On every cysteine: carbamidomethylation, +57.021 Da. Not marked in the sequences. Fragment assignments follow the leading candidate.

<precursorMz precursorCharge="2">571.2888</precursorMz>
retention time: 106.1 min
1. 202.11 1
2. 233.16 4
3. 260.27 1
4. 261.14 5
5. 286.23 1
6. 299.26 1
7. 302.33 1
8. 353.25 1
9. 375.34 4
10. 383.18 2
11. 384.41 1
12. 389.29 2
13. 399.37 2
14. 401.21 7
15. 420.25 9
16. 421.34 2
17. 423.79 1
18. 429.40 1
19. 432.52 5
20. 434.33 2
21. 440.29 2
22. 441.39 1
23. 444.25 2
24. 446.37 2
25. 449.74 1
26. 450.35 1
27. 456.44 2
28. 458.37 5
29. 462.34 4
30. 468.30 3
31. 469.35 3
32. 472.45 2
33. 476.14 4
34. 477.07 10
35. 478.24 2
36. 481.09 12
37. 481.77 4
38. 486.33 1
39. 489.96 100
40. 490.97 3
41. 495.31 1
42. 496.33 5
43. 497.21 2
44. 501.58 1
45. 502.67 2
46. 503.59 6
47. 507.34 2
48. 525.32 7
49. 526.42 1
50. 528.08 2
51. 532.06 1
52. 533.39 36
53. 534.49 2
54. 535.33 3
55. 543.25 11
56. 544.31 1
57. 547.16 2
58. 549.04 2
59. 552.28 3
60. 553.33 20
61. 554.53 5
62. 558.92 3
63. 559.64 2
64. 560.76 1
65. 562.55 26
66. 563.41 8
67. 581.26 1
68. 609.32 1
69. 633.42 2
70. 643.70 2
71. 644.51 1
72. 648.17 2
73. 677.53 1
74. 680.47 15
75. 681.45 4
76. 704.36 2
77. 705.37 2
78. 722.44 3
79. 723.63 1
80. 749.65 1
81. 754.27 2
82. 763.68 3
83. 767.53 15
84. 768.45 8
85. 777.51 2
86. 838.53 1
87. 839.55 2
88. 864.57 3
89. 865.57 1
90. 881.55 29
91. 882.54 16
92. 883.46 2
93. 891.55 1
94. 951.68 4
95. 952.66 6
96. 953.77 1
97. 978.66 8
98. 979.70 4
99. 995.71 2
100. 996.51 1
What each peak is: y3+ +CLK = 420.25 | y4+ +I = 533.39 | y5+ +F = 680.47 | y6+ +S = 767.53 | y7+ +N = 881.55 | y8++ +P = 489.96 | b2+ +YP = 261.14 | b3+ +N = 375.34 | b4+ +S = 462.34 | b6+ +FI = 722.44 | y8-H2O++ = 481.09 | a2+ = 233.16 | a4+ = 434.33 | prec-H2O++ = 562.55 | y3+ isotope = 421.34 | y4+ isotope = 534.49 | y5+ isotope = 681.45 | b6+ isotope = 723.63 | y6+ isotope = 768.45
Ranked matches:
* YPNSFICLK - 99%
Molecular formula: C53H80N12O14S
Monoisotopic mass: 1140.5638 Da
Explained intensity: 53%
Bonds covered: 6 of 8
From protein: Mimecan (OGN, A0A8D0X3E2)
Protein positions: 282-290
Protein's organism: Sus scrofa
Measured neutral mass: 1140.563 Da

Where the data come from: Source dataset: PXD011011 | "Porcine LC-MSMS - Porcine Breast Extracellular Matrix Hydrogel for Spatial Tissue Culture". Sample source (organism): Sus scrofa domesticus. Sample details: material: decellularized breast fatty tissue extracellular matrix. Proteolytic enzyme: trypsin. Acquired on LTQ Orbitrap Elite. Fragment masses are of low resolution, good to about 0.5 m/z.